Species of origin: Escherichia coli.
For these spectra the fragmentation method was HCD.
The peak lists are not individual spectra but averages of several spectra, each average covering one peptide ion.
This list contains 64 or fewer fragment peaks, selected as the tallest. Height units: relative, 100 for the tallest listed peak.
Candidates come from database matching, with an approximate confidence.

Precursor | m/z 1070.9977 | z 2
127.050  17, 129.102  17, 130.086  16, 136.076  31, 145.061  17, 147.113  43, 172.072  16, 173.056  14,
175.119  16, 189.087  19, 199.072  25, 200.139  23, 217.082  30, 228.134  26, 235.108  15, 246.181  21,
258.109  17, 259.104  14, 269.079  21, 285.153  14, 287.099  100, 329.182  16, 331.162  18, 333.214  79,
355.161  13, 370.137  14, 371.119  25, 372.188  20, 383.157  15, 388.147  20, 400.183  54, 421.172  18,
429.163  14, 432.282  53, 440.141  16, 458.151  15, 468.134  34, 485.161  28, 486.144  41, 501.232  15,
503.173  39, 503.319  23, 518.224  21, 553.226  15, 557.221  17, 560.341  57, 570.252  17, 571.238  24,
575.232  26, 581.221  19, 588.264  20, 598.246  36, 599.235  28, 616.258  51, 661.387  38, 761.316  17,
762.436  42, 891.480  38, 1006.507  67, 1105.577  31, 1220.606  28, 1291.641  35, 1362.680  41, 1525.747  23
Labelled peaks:
147.113  y1 +K
246.181  y2 +V
333.214  y3 +S
432.282  y4 +V
503.319  y5 +A
560.341  y6 +G
661.387  y7 +T
762.436  y8 +T
891.480  y9 +E
1006.507  y10 +N[Deamidated]
1105.577  y11 +V
1220.606  y12 +D
1291.641  y13 +A
1362.680  y14 +A
1525.747  y15 +Y
217.082  b2 +DT
388.147  b4 +NG
503.173  b5 +N[Deamidated]
616.258  b6 +L
129.102  y1-H2O
130.086  y1-NH3
199.072  b2-H2O
370.137  b4-H2O
371.119  b4-NH3
485.161  b5-H2O
486.144  b5-NH3
598.246  b6-H2O
599.235  b6-NH3
761.316  b7-H2O
189.087  a2
588.264  a6
145.061  internal-GN[Deamidated]-CO
172.072  internal-NG
173.056  internal-GN[Deamidated]
228.134  internal-GAV
235.108  internal-YA
258.109  internal-AAD
287.099  internal-NGN[Deamidated]
329.182  internal-TGAV
331.162  internal-TTGA
400.183  internal-NGN[Deamidated]L
421.172  internal-YAAD
136.076  immonium Y
Proposed peptide: DTNGN[Deamidated]LYAADVN[Deamidated]ETTGAVSVK
Confidence: 55%
Competing matches: DTN[Deamidated]GNLYAADVN[Deamidated]ETTGAVSVK (45%)
Protein match: Flagellin (fliC, P04949)
Position in protein: 322-342